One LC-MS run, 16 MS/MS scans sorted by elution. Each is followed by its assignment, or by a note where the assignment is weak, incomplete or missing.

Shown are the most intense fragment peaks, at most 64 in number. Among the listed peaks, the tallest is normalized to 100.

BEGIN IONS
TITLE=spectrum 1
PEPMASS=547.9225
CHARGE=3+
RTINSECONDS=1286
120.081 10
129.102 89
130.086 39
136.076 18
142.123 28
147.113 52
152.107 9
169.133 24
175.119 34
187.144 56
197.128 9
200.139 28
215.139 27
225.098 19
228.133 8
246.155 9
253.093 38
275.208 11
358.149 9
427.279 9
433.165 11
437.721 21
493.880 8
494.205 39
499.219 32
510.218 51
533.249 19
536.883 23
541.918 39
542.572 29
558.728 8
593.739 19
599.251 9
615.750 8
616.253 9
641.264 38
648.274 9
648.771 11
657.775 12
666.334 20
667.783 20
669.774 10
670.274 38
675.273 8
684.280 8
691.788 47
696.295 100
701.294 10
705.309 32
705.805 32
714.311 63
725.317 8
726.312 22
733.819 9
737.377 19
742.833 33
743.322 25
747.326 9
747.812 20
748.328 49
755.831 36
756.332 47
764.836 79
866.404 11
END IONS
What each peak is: no assignments
Likeliest peptide: unidentified
Neutral mass: 1640.746 Da

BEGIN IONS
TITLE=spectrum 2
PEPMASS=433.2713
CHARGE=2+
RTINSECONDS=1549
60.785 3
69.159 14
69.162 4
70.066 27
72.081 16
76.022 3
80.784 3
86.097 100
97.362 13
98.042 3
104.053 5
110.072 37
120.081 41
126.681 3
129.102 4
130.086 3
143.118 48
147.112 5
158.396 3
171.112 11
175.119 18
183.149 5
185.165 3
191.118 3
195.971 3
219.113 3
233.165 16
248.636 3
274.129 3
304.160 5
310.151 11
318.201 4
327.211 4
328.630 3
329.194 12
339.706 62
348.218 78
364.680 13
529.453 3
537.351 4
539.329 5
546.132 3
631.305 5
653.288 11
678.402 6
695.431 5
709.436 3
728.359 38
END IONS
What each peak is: no assignments
Likeliest peptide: no confident match
Neutral mass: 864.528 Da

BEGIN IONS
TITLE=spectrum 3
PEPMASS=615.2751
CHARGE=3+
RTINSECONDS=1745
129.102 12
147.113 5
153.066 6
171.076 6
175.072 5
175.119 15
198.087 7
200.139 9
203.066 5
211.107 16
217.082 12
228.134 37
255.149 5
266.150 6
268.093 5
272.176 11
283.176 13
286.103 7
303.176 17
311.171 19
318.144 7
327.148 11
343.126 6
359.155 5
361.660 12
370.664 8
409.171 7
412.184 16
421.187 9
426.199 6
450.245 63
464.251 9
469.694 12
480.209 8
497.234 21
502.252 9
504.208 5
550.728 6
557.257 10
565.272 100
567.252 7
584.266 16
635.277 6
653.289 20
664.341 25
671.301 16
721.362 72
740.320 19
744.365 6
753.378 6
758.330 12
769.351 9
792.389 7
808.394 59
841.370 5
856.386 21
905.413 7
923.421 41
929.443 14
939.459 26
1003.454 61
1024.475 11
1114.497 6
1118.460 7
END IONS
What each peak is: no assignments
Likeliest peptide: no reliable match
Neutral mass: 1842.803 Da

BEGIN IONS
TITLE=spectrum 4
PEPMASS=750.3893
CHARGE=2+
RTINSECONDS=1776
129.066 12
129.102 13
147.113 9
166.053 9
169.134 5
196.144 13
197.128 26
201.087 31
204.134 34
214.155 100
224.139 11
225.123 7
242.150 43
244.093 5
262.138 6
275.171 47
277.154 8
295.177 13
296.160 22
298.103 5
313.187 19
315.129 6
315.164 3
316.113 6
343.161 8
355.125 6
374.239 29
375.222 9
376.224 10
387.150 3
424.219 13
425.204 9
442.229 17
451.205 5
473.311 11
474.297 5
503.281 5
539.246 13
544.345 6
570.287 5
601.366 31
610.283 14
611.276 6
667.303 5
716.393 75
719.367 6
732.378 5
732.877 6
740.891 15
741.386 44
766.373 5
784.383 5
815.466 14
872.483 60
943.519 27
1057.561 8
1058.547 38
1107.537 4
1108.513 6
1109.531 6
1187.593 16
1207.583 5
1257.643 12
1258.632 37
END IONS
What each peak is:
y1-H2O: 129.102
y1: 147.113
y2: 262.138
b3-NH3: 298.103
b3: 315.129
y3-H2O: 315.164
b5-H2O: 539.246
b6-H2O: 610.283
b6-NH3: 611.276
p-H2O++: 741.386
y8: 872.483
y9: 943.519
Likeliest peptide: QADELAALRQAADK (confidence 40%)
Neutral mass: 1498.764 Da
Another precursor seems to contribute: QIAENAGVDGAVVAGK (2+), giving y2 204.134, b2 242.150, y3 275.171, b3 313.187, y4 374.239, b4 442.229, y6 544.345, y7 601.366, y8 716.393, y12 1057.561, y14 1257.643

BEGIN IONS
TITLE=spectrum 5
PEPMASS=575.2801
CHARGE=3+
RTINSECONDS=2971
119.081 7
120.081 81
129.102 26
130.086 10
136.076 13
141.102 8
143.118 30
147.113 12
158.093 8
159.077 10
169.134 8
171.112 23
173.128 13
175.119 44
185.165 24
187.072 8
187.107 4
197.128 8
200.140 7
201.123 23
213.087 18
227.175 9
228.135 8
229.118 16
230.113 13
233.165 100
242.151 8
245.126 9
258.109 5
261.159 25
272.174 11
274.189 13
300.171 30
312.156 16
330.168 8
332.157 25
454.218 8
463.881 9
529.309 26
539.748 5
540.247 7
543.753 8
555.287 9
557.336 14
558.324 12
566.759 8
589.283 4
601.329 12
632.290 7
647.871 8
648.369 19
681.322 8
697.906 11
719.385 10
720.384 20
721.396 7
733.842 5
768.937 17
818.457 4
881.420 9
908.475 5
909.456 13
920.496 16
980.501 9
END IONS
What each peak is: no assignments
Likeliest peptide: no reliable match
Neutral mass: 1722.818 Da

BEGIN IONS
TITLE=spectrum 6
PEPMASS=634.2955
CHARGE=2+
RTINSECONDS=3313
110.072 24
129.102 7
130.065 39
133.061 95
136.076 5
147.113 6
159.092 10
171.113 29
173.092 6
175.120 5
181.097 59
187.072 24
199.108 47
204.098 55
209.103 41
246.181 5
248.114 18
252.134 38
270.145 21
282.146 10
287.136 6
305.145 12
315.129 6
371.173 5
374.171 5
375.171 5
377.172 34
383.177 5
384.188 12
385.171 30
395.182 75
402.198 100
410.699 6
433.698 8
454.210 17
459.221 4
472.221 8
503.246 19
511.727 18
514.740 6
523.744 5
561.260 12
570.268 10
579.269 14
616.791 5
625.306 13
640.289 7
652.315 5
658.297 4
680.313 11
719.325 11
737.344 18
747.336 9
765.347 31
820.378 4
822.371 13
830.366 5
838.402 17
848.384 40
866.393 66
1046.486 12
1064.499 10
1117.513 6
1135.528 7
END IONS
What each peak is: no assignments
Likeliest peptide: unidentified
Neutral mass: 1266.576 Da

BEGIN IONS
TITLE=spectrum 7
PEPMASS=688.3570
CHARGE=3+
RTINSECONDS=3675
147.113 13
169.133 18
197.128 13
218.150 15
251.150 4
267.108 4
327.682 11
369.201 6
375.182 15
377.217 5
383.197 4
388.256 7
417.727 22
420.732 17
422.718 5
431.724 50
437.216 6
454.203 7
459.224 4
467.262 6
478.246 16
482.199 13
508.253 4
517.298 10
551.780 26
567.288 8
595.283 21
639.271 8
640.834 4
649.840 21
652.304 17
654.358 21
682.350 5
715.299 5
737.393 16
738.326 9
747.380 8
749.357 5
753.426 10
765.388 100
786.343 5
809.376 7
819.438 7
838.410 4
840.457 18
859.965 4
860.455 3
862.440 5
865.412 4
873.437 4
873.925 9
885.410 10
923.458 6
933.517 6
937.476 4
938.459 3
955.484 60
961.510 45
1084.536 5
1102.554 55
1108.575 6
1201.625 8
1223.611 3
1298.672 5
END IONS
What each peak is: no assignments
Likeliest peptide: unassigned
Neutral mass: 2062.049 Da

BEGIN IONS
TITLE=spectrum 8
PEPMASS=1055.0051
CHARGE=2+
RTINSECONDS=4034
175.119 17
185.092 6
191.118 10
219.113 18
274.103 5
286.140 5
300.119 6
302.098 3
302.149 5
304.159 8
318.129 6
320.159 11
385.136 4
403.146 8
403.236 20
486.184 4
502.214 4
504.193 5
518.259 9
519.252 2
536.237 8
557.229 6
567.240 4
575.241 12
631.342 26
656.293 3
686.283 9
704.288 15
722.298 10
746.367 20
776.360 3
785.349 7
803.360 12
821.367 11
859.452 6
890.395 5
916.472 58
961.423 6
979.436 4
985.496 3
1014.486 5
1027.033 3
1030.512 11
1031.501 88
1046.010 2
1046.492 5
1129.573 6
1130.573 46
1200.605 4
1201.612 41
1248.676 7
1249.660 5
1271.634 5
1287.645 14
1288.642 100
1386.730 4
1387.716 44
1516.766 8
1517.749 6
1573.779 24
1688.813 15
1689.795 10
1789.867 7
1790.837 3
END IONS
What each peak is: no assignments
Likeliest peptide: no confident match
Neutral mass: 2107.996 Da

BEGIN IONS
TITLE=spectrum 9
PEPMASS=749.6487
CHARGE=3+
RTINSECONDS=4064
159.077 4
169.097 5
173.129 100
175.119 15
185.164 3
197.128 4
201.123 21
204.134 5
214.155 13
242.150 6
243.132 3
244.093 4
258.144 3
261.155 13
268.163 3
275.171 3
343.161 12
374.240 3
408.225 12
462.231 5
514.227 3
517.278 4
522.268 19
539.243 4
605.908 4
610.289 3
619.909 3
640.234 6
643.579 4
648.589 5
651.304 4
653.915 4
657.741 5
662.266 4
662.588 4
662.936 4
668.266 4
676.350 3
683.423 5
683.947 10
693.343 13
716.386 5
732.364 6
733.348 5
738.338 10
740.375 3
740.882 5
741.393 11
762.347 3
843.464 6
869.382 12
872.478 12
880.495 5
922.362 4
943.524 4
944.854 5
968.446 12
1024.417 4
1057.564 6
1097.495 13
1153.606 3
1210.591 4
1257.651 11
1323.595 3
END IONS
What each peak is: no assignments
Likeliest peptide: unknown
Neutral mass: 2245.924 Da

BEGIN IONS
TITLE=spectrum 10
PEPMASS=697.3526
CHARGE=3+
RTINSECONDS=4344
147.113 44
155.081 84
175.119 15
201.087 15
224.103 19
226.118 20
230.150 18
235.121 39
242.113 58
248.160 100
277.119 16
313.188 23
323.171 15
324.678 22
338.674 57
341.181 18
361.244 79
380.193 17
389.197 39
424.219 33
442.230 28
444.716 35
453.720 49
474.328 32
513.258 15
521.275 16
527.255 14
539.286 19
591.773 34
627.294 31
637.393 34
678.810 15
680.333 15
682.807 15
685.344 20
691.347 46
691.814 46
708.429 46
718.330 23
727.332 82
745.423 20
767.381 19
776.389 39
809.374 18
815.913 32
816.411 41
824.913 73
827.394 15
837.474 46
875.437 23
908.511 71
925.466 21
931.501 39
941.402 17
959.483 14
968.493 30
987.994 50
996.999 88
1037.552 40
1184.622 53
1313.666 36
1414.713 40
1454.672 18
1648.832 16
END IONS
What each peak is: no assignments
Likeliest peptide: not identified
Neutral mass: 2089.036 Da

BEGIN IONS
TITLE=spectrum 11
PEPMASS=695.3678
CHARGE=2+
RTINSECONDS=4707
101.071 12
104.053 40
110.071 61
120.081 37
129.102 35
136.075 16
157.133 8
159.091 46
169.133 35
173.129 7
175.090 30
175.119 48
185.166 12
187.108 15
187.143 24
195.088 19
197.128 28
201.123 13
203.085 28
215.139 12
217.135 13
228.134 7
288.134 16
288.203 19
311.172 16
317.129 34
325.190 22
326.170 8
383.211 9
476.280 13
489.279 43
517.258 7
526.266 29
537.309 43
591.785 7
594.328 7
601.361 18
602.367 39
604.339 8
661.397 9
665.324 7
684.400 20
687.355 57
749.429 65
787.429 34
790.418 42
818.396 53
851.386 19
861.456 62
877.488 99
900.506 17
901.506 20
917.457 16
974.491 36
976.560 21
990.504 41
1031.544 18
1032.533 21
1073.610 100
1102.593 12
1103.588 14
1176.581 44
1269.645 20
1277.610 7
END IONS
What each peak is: no assignments
Likeliest peptide: none found
Neutral mass: 1388.721 Da

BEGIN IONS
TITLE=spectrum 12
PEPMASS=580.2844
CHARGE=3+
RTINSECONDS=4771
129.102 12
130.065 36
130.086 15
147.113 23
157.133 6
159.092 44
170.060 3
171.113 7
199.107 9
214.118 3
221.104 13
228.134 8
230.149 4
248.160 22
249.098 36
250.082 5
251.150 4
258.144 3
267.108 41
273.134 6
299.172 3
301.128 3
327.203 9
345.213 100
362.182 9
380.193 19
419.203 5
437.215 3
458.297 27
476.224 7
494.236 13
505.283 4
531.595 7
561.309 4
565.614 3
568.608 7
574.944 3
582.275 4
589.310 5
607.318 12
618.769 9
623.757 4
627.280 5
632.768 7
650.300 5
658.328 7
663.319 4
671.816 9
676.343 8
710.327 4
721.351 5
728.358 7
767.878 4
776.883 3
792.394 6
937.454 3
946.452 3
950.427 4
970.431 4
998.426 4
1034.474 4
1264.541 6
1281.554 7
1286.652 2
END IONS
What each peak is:
y1-H2O: 129.102
y1-NH3: 130.086
y1: 147.113
y2-H2O: 230.149
y2: 248.160
y3-H2O: 327.203
y3: 345.213
y4: 458.297
y5: 561.309
b13-NH3++: 632.768
b13: 1281.554
Likeliest peptide: SAEATEAAYAGRCLPTK (confidence 60%)
Neutral mass: 1737.831 Da

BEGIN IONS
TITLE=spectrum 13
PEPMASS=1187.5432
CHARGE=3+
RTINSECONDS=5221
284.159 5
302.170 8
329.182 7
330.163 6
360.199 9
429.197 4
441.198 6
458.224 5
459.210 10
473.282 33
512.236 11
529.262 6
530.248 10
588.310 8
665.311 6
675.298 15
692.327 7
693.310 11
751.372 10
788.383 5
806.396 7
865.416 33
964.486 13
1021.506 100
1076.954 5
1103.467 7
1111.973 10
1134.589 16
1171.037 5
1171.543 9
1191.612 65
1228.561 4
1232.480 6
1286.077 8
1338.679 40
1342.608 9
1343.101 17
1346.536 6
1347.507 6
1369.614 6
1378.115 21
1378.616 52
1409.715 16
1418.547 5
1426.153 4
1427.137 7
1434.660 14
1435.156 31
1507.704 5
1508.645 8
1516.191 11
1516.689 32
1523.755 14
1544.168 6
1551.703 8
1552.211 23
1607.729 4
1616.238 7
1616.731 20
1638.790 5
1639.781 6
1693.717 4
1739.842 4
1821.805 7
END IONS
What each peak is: no assignments
Likeliest peptide: not identified
Neutral mass: 3559.608 Da

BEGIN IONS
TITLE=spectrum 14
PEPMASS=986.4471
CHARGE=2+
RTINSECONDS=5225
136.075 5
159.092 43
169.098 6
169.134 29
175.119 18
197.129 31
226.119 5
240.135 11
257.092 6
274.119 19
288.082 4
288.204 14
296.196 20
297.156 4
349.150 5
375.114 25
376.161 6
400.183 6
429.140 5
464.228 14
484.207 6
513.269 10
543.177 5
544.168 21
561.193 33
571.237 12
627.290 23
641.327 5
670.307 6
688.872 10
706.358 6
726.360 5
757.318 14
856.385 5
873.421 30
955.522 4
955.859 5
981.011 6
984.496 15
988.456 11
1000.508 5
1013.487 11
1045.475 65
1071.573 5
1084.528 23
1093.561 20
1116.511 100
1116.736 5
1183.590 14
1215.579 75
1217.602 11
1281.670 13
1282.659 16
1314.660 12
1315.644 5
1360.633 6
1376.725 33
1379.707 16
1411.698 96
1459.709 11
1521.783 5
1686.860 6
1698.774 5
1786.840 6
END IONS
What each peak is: no assignments
Likeliest peptide: no peptide assigned
Neutral mass: 1970.880 Da

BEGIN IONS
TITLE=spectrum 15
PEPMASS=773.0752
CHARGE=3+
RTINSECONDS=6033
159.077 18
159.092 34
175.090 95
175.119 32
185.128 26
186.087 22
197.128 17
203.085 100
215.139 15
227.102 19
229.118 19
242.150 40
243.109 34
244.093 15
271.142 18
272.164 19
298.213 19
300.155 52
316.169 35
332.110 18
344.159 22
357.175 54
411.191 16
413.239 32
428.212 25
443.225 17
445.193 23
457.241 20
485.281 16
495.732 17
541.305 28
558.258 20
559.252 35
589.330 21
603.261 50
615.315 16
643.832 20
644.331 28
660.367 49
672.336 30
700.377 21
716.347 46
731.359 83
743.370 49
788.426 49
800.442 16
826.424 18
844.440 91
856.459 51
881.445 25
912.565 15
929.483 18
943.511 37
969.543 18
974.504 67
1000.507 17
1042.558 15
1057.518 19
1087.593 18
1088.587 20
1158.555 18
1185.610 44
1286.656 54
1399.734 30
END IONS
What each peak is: no assignments
Likeliest peptide: no reliable match
Neutral mass: 2316.204 Da

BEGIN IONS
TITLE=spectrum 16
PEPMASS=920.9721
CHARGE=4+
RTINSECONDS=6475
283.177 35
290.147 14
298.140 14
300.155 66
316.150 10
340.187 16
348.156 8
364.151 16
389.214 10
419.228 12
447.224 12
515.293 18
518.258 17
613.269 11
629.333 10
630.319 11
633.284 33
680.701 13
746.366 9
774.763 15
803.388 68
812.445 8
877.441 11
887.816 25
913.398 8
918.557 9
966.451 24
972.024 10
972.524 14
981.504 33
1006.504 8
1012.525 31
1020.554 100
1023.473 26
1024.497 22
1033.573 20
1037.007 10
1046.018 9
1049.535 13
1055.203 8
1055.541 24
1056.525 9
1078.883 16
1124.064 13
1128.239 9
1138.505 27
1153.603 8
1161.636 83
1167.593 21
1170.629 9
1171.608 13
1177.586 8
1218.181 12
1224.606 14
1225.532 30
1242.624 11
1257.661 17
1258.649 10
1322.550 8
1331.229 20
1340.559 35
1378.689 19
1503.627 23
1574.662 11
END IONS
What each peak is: no assignments
Likeliest peptide: unknown
Neutral mass: 3679.859 Da

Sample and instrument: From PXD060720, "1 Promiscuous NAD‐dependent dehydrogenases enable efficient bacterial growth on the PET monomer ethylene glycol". The sample originates from Paracoccus denitrificans SD1. Sample details: material: cells. The protease used was trypsin. MS instrument: Orbitrap Exploris 480 | fragmentation: HCD.